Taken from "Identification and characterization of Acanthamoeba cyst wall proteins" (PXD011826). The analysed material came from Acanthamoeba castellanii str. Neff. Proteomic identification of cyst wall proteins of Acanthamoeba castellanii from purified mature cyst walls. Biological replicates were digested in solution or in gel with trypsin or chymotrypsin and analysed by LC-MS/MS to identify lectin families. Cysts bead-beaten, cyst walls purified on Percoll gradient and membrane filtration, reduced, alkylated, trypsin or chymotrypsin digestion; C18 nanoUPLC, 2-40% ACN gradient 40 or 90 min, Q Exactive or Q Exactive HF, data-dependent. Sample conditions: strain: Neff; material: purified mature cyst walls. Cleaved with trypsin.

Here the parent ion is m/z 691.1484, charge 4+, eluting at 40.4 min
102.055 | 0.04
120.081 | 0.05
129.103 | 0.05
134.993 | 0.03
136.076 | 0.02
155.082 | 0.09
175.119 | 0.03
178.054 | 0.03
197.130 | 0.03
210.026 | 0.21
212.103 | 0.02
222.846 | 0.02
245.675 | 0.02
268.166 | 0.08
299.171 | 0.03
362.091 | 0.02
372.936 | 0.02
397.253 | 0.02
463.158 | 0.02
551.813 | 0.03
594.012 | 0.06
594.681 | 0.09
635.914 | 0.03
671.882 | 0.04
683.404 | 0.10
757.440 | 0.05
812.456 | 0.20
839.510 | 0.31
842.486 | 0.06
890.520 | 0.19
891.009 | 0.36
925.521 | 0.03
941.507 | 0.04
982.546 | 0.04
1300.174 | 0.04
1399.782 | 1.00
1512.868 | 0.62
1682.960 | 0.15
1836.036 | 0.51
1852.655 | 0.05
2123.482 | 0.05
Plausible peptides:
1. TGKPLSVELGPGILGQIFDGIQRPLR (prob. 0.90)
Mods: none
Theoretical neutral mass: 2760.5650 Da
Share of listed intensity explained: 63%
Backbone bonds with an ion: 10 of 25
Protein match: H(+)-transporting two-sector ATPase (ACA1_171100, L8HH66)
Taxon: Acanthamoeba castellanii
Precursor neutral mass: 2760.564 Da
Order not fixed by the main ion series: T1-V7, G12-I13, Q16-D19, G20-L25
Labelled peaks:
175.119  y1
839.510  y7
671.882  y11^2
1399.782  y12
1512.868  y13
1682.960  y15
890.520  y16^2
594.012  y16^3
683.404  b7
812.456  b8
925.521  b9
982.546  b10
155.082  GP internal
212.103  GPG internal
268.166  LGP internal
299.171  LGQ internal
102.055  immonium E
120.081  immonium F